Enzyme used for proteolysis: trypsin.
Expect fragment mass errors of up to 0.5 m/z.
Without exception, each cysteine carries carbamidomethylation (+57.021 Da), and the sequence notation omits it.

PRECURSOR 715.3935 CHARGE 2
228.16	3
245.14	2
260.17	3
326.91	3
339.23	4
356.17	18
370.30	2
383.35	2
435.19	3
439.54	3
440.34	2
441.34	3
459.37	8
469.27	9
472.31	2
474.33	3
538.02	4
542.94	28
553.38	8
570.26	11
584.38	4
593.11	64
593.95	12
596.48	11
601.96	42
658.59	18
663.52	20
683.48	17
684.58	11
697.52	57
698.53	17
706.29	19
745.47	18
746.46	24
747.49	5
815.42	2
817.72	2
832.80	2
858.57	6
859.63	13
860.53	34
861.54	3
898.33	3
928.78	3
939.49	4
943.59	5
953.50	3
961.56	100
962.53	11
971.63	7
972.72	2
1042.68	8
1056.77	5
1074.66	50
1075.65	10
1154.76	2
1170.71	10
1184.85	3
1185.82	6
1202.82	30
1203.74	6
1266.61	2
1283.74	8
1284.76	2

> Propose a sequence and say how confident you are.
NIQITYTHAQLK (very high, 99%)

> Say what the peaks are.
- 228.16: b(2)
- 260.17: y(2)
- 339.23: b(3)-NH3
- 356.17: b(3)
- 370.30: y(3)-H2O
- 459.37: y(4)
- 469.27: b(4)
- 538.02: y(9) 2+
- 553.38: b(5)-NH3
- 570.26: b(5)
- 593.11: y(10)-H2O 2+
- 596.48: y(5)
- 601.96: y(10) 2+
- 658.59: y(11) 2+
- 697.52: y(6)
- 698.53: y(6) iso1
- 706.29: prec-H2O 2+
- 860.53: y(7)
- 861.54: y(7) iso1
- 953.50: b(8)-H2O
- 961.56: y(8)
- 962.53: y(8) iso1
- 971.63: b(8)
- 972.72: b(8) iso1
- 1042.68: b(9)
- 1056.77: y(9)-H2O
- 1074.66: y(9)
- 1075.65: y(9) iso1
- 1170.71: b(10)
- 1184.85: y(10)-H2O
- 1185.82: y(10)-NH3
- 1202.82: y(10)
- 1203.74: y(10) iso1
- 1266.61: b(11)-NH3
- 1283.74: b(11)
- 1284.76: b(11) iso1